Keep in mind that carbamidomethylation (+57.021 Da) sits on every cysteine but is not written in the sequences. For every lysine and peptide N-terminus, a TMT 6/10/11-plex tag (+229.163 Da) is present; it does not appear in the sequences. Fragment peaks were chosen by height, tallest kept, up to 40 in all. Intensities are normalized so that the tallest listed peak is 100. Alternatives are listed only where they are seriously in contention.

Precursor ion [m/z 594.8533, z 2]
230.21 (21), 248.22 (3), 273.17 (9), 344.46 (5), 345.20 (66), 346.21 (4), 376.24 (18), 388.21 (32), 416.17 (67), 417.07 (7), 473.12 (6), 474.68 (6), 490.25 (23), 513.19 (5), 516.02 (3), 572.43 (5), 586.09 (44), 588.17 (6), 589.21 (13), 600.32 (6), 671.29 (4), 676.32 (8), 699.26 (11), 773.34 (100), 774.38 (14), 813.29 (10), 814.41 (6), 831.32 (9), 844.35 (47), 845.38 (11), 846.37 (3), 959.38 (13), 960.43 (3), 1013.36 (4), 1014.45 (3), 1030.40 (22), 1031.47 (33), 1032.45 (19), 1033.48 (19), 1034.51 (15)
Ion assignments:
773.34	y5
416.17	b2
345.20	b1
844.35	y6
586.09	precursor-H2O²⁺
388.21	a2
490.25	y2
376.24	y1
774.38	y5 13C
589.21	y3
699.26	b5
845.38	y6 13C
813.29	b6
676.32	y4
417.07	b2 13C
600.32	b4
473.12	y2-NH3
814.41	b6 13C
513.19	b3
671.29	a5
Proposed peptide: DAPSVNK (prob. 0.99)
Elemental formula: C46[13C]8H91N11[15N]2O16; Error: +0.4 ppm; Share of listed intensity explained: 71%; Backbone bonds with an ion: 6 of 6; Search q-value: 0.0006; Protein match: Fibroblast growth factor receptor substrate 2 (FRS2, Q8WU20); Location: 297-303; Species: Homo sapiens; Observed mass: 1187.692 Da

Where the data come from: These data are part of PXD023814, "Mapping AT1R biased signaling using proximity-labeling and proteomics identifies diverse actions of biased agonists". The specimen is from Homo sapiens. Conditions of this sample: material: cells (streptavidin-enriched proximity-labeled proteins); genotype: doxycycline-inducible AT1R-APEX overexpression; extract: biotin-streptavidin enrichment; method: TMT multiplexed labeling, Orbitrap. Digestion was done with trypsin. Fragmentation used: CID. Fragments were measured at unit resolution, so match them within 0.5 m/z.